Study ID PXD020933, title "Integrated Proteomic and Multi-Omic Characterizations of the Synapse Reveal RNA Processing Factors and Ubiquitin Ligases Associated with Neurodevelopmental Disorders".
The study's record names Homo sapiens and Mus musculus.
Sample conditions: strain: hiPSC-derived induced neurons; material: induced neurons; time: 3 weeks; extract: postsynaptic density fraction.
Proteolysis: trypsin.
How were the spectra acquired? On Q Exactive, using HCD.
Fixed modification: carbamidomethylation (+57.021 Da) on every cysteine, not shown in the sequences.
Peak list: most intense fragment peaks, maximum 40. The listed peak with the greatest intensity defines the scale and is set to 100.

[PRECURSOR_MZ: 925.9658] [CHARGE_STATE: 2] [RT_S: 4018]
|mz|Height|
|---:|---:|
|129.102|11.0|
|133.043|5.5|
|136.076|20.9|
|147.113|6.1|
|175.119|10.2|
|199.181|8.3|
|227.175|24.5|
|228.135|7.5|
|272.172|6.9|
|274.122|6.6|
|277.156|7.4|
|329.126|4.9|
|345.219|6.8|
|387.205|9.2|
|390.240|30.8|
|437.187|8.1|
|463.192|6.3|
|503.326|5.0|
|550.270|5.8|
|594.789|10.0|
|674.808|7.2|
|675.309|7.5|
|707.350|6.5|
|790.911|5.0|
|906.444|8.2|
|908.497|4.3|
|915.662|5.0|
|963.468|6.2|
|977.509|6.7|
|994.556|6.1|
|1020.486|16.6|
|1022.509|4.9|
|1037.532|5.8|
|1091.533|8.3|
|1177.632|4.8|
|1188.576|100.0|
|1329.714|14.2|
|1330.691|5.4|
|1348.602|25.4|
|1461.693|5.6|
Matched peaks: y1 +R 175.12, y5 707.35, y8 +GAA 906.44, y9 +G 963.47, y10 +G 1020.49, y11 +A 1091.53, y12 +P 1188.58, y12^2+ 594.79, y13 +C 1348.60, y13^2+ 674.81, y14 +L 1461.69, b2 +LL 227.18, b3 +Y 390.24, b4 +L 503.33, y3-NH3 463.19, a2 199.18, internal VQ 228.14, internal LC 274.12, internal LY 277.16, internal CPA 329.13, internal YLC 437.19, internal LYLC 550.27, imm. C(cam) 133.04, imm. Y 136.08, y13^2+ isotope 675.31
Best match: LLYLCPAGGGAAVQW[Dioxidation]SR
Certainty: fairly confident
Error: +1.4 ppm
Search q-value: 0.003
Precursor neutral mass: 1849.917 Da